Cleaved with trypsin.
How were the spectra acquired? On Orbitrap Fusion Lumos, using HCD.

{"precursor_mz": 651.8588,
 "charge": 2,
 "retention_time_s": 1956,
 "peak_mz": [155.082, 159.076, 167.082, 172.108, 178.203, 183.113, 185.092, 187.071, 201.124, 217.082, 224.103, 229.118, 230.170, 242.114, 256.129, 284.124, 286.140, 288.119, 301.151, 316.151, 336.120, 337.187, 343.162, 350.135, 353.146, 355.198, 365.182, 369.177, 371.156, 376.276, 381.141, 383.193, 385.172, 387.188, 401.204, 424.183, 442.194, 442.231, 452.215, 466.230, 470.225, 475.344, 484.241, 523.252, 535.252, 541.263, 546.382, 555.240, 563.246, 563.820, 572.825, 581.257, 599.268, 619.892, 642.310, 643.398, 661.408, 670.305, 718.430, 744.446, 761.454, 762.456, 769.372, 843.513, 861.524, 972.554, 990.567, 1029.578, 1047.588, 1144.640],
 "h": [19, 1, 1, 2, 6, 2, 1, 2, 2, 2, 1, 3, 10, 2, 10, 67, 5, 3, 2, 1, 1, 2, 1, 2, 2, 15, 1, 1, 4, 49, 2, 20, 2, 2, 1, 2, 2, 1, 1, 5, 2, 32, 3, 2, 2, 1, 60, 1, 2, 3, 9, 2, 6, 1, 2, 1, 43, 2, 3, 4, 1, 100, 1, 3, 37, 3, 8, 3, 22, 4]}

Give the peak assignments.
ion	m/z
int(PG)	155.082
b2	159.076
int(SP-H2O)	167.082
int(VT-H2O)	183.113
int(SP)	185.092
int(GE)	187.071
int(VT)	201.124
int(TD)	217.082
int(SPG-H2O)	224.103
int(EV)	229.118
cleaved tag	230.170
int(SPG)	242.114
b3	256.129
int(PGE)	284.124
int(GEV)	286.140
int(TDA)	288.119
int(VTD)	316.151
int(SPGE)	371.156
y1	376.276
int(PGEV)	383.193
int(GEVT)	387.188
b5-H2O	424.183
b5	442.194
y2	475.344
int(PGEVT)	484.241
b6-H2O	523.252
b6	541.263
y3	546.382
y9-H2O++	563.820
y9++	572.825
int(PGEVTD)	599.268
b7	642.310
y4-H2O	643.398
y4	661.408
y5-H2O	744.446
y5	762.456
y6-H2O	843.513
y6	861.524
y7-H2O	972.554
y7	990.567
y8-H2O	1029.578
y8	1047.588
y9	1144.640

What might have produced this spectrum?
ASPGEVTDAVK(tmt) - 99%

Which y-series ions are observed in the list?
y1, y2, y3, y4, y5, y6, y7, y8 and y9.

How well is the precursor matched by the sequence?
The theoretical m/z is 651.8588, which gives an error of 0.0 ppm.